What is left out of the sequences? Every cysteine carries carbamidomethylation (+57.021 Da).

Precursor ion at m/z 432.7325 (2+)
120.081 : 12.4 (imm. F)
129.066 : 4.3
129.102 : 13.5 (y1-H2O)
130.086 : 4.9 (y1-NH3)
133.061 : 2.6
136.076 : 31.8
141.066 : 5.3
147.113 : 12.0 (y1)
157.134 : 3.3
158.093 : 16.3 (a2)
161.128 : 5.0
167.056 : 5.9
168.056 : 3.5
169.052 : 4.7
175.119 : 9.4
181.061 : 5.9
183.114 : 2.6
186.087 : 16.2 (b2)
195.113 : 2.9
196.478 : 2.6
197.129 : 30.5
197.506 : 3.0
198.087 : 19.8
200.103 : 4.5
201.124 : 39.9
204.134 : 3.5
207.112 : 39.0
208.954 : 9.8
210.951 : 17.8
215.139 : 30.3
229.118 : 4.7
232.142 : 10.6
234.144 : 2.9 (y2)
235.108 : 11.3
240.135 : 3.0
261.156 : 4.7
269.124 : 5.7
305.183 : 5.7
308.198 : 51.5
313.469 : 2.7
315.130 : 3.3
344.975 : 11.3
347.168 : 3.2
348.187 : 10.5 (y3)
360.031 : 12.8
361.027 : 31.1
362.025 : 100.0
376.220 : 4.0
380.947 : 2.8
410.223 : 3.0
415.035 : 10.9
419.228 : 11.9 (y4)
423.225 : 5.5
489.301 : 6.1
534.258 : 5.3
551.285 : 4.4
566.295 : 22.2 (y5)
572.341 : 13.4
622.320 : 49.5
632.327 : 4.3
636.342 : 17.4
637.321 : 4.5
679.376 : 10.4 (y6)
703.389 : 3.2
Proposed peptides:
#1 NALFANSK (confidence 0.90)
Mods: none
Chemical formula: C38H61N11O12
Error: +0.4 ppm
Bonds covered: 6 of 7
Species: Trichoplusia ni
Neutral mass: 863.450 Da
Order not fixed by the main ion series: N1-A2

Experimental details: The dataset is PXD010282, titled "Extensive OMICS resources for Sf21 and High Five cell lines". Organisms in this study: Spodoptera frugiperda and Trichoplusia ni. Protease used: trypsin. Multiply charged fragments may be listed at their singly charged m/z, since the data were charge-deconvoluted.